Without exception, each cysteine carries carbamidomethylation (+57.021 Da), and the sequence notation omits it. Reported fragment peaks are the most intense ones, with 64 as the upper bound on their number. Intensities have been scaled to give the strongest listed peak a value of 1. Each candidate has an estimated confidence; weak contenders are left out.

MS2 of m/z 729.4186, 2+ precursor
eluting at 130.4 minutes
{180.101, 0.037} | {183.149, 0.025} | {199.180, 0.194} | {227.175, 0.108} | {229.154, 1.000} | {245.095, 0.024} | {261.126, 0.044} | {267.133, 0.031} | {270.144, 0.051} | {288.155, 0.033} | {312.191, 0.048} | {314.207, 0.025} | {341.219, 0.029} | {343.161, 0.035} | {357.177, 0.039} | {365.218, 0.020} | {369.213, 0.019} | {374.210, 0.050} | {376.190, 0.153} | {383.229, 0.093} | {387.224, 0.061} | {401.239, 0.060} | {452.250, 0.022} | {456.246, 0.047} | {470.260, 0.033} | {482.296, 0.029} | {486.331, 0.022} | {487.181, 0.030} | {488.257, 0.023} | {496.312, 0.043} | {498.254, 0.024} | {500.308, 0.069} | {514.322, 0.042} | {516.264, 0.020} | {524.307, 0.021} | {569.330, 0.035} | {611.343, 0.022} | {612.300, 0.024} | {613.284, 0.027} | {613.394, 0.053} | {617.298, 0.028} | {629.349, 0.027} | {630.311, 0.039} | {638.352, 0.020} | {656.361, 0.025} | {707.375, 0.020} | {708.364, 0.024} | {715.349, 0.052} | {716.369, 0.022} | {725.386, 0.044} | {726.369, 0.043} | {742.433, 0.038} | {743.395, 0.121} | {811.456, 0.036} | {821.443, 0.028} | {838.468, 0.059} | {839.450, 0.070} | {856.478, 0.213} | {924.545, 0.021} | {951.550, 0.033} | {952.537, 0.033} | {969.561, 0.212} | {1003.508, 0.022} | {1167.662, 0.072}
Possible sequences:
1. IISSLVENIIM(+15.99)PL	0.99
Modified residues: oxidation on M11
Elemental formula: C66H116N14O20S
Monoisotopic mass: 1456.8211 Da
Mass error: +1.1 ppm
Cleavages seen: 10 of 12
From protein: Large-conductance mechanosensitive channel (mscL, P68803)
Protein's organism: Staphylococcus aureus
Neutral mass: 1456.823 Da
Fragment matches:
- 199.180: a2
- 227.175: b2
- 229.154: y2
- 245.095: internal-M(+15.99)P
- 261.126: internal-IM(+15.99)
- 270.144: internal-ISS-H2O
- 288.155: internal-ISS
- 312.191: y3-CH4SO
- 314.207: b3
- 341.219: internal-NII
- 343.161: internal-VEN
- 357.177: internal-ENI
- 374.210: internal-IIM(+15.99)
- 376.190: y3
- 383.229: b4-H2O
- 387.224: internal-SSLV
- 401.239: b4
- 456.246: internal-LVEN
- 470.260: internal-ENII
- 486.331: a5
- 496.312: b5-H2O
- 514.322: b5
- 613.394: b6
- 742.433: b7
- 838.468: b8-H2O
- 839.450: b8-NH3
- 856.478: b8
- 951.550: b9-H2O
- 952.537: b9-NH3
- 969.561: b9
- 1167.662: y11-CH4SO

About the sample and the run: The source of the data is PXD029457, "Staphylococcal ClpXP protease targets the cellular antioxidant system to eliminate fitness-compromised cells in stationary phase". Sampled organism(s): Staphylococcus aureus. enzyme=trypsin. The instrument in this experiment was Orbitrap Fusion Lumos.